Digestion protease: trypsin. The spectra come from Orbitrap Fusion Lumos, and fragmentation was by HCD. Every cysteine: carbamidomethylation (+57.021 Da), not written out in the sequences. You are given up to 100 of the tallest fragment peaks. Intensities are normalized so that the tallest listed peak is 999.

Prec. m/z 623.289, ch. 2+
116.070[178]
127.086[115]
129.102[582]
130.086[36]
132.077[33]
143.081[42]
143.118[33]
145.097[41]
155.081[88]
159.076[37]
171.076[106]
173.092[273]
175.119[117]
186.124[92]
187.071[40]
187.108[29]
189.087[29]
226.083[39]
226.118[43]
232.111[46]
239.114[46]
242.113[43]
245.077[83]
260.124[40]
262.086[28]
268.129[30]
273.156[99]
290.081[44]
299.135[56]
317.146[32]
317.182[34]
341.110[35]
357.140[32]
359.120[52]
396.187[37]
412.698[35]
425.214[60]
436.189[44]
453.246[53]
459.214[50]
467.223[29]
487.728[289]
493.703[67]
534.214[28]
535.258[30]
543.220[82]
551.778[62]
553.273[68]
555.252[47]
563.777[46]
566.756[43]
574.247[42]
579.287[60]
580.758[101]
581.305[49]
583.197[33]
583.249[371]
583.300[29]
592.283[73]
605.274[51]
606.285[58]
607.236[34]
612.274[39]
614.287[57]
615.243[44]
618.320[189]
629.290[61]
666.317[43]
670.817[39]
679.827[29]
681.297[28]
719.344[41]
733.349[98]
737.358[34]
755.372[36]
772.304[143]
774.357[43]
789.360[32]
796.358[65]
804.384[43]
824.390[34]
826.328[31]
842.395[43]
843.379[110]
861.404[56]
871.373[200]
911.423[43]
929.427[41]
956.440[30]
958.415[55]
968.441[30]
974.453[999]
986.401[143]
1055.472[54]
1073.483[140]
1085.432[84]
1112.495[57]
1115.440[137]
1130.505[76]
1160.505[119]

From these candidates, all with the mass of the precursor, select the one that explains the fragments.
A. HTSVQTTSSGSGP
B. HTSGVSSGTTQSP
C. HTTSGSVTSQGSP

A fits best. Matched b and y ions per candidate: 12 for A, 3 for B and 4 for C.

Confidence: confident, 99%
Labelled peaks:
- 173.092: y2
- 116.070: y1
- 1073.483: b11
- 155.081: y2-H2O
- 1130.505: b12
- 553.273: b5
- 425.214: b4
- 614.287: p-H2O^2
- 1112.495: b12-H2O
- 299.135: y4-H2O
- 1055.472: b11-H2O
- 239.114: b2
- 242.113: y3-H2O
- 842.395: b8
- 911.423: b9-H2O
- 574.247: y7-H2O
- 929.427: b9
- 260.124: y3
- 755.372: b7
- 412.698: b8-H2O^2
- 737.358: b7-H2O
- 824.390: b8-H2O
- 317.146: y4
- 535.258: b5-H2O
- 968.441: b10-H2O